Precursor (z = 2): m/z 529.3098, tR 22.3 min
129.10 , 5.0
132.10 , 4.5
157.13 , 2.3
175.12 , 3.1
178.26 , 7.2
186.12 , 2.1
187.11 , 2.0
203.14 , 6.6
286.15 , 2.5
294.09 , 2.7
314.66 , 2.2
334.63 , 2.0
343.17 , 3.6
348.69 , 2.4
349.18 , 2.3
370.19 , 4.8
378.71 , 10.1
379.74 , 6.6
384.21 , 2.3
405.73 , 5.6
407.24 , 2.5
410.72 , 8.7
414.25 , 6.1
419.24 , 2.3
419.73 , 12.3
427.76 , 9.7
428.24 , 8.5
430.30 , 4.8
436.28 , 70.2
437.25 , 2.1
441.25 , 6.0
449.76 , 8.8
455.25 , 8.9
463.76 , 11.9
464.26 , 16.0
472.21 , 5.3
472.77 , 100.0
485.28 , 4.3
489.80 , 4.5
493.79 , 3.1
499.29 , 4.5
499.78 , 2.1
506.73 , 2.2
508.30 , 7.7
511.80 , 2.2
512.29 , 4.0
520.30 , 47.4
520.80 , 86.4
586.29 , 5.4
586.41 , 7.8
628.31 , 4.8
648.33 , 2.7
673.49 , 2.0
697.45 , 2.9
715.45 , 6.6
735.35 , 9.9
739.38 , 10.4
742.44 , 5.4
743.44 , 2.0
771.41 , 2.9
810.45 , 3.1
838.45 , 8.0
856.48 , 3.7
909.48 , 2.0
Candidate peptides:
* ADRERKVAL: 99%
Mods: none; Elemental formula: C44H80N16O14; Error: +1.0 ppm; Bond coverage: 8 of 8; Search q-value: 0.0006; Protein: Leukocyte receptor cluster member 8 (LENG8, Q96PV6); Residues: 733-741; Species: Homo sapiens; Precursor neutral mass: 1056.605 Da; Residues whose order the peaks leave open: none
Identified fragments: y1+ 132.10, y2+ 203.14, int RE 286.15, b5++ 314.66, b3+ 343.17, b6-NH3++ 370.19, b6++ 378.71, int ERK 414.25, b7-H2O++ 419.24, b7-NH3++ 419.73, y7-NH3++ 427.76, b7++ 428.24, y4+ 430.30, y7++ 436.28, b8-NH3++ 455.25, b8++ 463.76, b4+ 472.21, y8-NH3++ 485.28, y8++ 493.79, prec-H2O++ 520.30, prec-NH3++ 520.80, y5+ 586.41, b5+ 628.31, y6+ 715.45, b6-NH3+ 739.38, b7-NH3+ 838.45, b8-NH3+ 909.48

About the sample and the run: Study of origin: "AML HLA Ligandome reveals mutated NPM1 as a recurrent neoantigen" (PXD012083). The sample material stems from Homo sapiens. Conditions of this sample: clinical group: acute myeloid leukemia; extract: HLA-bound peptides (immunoprecipitation). Protease: none. Frag. method: HCD.